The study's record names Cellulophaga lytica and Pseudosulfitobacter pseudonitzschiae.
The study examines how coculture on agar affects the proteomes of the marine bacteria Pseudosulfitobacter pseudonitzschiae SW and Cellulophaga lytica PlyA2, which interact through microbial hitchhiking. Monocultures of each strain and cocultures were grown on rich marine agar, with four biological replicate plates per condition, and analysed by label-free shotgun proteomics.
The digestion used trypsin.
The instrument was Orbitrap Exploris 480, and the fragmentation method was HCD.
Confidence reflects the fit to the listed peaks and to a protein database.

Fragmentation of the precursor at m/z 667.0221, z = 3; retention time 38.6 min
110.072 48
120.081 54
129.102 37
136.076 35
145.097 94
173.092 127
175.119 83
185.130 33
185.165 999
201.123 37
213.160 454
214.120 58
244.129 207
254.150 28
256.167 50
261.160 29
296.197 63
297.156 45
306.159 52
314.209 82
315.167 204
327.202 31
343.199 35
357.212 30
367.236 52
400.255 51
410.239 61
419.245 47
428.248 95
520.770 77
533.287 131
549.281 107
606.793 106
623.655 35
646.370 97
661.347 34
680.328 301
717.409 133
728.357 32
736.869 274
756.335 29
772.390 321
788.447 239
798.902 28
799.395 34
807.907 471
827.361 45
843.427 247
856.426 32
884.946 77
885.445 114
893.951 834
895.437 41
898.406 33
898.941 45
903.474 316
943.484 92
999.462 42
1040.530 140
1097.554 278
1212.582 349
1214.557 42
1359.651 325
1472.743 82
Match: IVTAAALFDGHDAAINIMR - confident, 99%
Modifications: none
Mass error: +4.4 ppm
Matched intensity: 92%
Cleavages seen: 18 of 18
Protein match: Fused isobutyryl-CoA mutase (icmF, F0RHS9)
Position in protein: 15-33
Order taken from the database: none
Ion assignments:
110.072 48 imm(H)
120.081 54 imm(F)
129.102 37 none
136.076 35 none
145.097 94 TA-CO internal
173.092 127 TA internal
175.119 83 y1
185.130 33 AL internal
185.165 999 a2
201.123 37 VT internal
213.160 454 b2
214.120 58 AAA internal
244.129 207 TAA internal
254.150 28 none
256.167 50 AAL internal
261.160 29 LF internal
296.197 63 b3-H2O
297.156 45 none
306.159 52 y2
314.209 82 b3
315.167 204 TAAA internal
327.202 31 AAAL internal
343.199 35 VTAA internal
357.212 30 none
367.236 52 b4-H2O
400.255 51 none
410.239 61 none
419.245 47 y3
428.248 95 none
520.770 77 y9²⁺
533.287 131 y4
549.281 107 y10²⁺
606.793 106 y11²⁺
623.655 35 none
646.370 97 y5
661.347 34 prec-NH3³⁺
680.328 301 y12²⁺
717.409 133 y6
728.357 32 y13-NH3²⁺
736.869 274 y13²⁺
756.335 29 none
772.390 321 y14²⁺
788.447 239 y7
798.902 28 y15-H2O²⁺
799.395 34 y15-NH3²⁺
807.907 471 y15²⁺
827.361 45 none
843.427 247 y16²⁺
856.426 32 none
884.946 77 y17-H2O²⁺
885.445 114 y17-H2O²⁺ isotope
893.951 834 y17²⁺
895.437 41 none
898.406 33 none
898.941 45 none
903.474 316 y8
943.484 92 y18²⁺
999.462 42 none
1040.530 140 y9
1097.554 278 y10
1212.582 349 y11
1214.557 42 none
1359.651 325 y12
1472.743 82 y13